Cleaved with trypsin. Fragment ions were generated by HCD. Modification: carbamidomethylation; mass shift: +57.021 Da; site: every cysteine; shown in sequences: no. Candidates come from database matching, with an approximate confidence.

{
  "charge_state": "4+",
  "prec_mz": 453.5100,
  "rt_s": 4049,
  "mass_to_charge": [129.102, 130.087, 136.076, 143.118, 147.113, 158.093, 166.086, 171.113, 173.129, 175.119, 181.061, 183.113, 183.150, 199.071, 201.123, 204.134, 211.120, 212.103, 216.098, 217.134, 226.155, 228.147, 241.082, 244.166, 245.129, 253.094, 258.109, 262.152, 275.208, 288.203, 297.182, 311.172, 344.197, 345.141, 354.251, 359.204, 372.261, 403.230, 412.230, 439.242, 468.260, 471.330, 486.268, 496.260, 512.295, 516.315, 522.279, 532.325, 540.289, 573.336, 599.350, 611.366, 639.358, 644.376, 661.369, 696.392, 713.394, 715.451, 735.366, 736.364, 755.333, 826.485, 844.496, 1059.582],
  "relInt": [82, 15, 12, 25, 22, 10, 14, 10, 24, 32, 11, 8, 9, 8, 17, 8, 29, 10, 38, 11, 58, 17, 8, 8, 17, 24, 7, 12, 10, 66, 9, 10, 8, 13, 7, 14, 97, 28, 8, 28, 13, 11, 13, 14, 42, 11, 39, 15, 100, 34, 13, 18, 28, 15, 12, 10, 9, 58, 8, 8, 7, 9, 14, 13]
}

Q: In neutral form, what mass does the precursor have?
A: 1810.011 Da. Working: subtract the proton mass 1.00728 from the m/z, then multiply by 4.

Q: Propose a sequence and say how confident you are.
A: ARPNTVISQEPFVPKK [99%]

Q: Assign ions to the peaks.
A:
y1-H2O 129.102
y1-NH3 130.087
y1 147.113
b2-NH3 211.120
b2 228.147
y2 275.208
int(PFV) 344.197
int(SQE) 345.141
y3-H2O 354.251
y3 372.261
b4 439.242
y4 471.330
a5 512.295
b5-H2O 522.279
b5 540.289
a6 611.366
b6 639.358
y6 715.451
y7-H2O 826.485
y7 844.496
y9 1059.582